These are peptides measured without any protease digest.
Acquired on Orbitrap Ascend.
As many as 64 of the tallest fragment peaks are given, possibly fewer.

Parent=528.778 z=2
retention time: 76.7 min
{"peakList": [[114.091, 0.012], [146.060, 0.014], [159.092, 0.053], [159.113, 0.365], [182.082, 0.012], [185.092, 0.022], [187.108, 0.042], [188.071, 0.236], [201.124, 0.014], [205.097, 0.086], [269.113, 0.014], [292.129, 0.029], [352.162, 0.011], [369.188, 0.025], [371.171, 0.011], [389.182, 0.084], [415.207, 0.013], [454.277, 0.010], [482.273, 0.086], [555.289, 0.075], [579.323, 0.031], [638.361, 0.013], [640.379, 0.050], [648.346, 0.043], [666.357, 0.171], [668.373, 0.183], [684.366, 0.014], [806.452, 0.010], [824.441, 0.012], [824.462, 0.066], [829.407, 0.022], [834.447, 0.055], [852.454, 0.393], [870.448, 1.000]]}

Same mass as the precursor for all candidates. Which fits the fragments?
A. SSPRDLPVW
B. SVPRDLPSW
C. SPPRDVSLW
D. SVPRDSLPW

B, namely SVPRDLPSW.

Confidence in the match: 99%
Fragment matches: y(7) at 870.448; b(8) at 852.454; a(2) at 159.113; b(6) at 668.373; internal-PRDLPS at 666.357; y(1) at 205.097; internal-PRDL at 482.273; y(3) at 389.182; b(5) at 555.289; a(8) at 824.462; b(8)-18 at 834.447; immonium W at 159.092; a(6) at 640.379; b(2) at 187.108; internal-PRDLP at 579.323; y(2) at 292.129; internal-PRD at 369.188; internal-PS at 185.092; y(3)-18 at 371.171